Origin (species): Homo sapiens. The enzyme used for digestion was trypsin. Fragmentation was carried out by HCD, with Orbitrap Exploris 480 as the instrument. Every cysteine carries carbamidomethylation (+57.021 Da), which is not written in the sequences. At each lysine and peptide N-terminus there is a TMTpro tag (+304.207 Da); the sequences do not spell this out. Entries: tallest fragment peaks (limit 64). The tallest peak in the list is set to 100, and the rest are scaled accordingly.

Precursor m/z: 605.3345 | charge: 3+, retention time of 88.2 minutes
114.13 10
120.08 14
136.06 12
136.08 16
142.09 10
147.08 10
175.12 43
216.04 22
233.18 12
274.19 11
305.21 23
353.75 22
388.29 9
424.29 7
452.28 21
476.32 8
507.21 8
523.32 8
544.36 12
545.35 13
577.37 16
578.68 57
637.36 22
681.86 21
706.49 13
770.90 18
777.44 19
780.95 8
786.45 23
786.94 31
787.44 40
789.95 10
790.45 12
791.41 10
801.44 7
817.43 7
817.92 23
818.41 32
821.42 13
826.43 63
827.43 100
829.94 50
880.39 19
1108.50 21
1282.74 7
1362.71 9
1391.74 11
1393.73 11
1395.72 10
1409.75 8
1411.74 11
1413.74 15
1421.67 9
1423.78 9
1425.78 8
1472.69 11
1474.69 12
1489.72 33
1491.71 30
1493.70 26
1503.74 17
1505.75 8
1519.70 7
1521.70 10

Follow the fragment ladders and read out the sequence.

Neutral mass 1812.982 Da (precursor m/z 605.3345, 3+).

y series, C-terminal end first, starting from the mass of water plus a proton (19.018):
y1 175.12: +156.10 = R
y2 274.19: +99.07 = V
y3 706.49: +432.30 = K(+304.21)
y? 1362.71: +656.22 = an unassigned stretch
From the last y ion up to MH+: 451.28 = F with the terminal +304.21

From the N-terminus, the b series, with one proton (1.007) as its origin:
b1 452.28: +451.27 = F with the terminal +304.21
b2 523.32: +71.04 = A
b3 637.36: +114.04 = N
b4 880.39: +243.03 = Y(+79.97)
b6 1108.50: +228.11 = perhaps D + L/I, or E + V, or M + P (order unknown)
Whole peptide (MH+, less water) minus the last b ion: 687.48 = an unassigned stretch

The steps fix FANY[Phospho][228.11]KVR, where a mass stands for residues that they leave open.

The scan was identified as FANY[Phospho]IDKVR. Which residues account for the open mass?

228.11 Da is ID, whose residues add up to 228.111.
Total: 1812.978 Da calculated, 1812.982 Da from the precursor.

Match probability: 0.99
Fragment ions: imm(F) 120.08, imm(Y) 136.08, y_1 175.12, imm(Y(ph)) 216.04, y_2 274.19, whole tag 305.21, y_3^2+ 353.75, a_1 424.29, b_1 452.28, b_2 523.32, b_3 637.36, y_8^2+ 681.86, y_3 706.49, b_7^2+ 770.90, b_4 880.39, b_6 1108.50, y_8 1362.71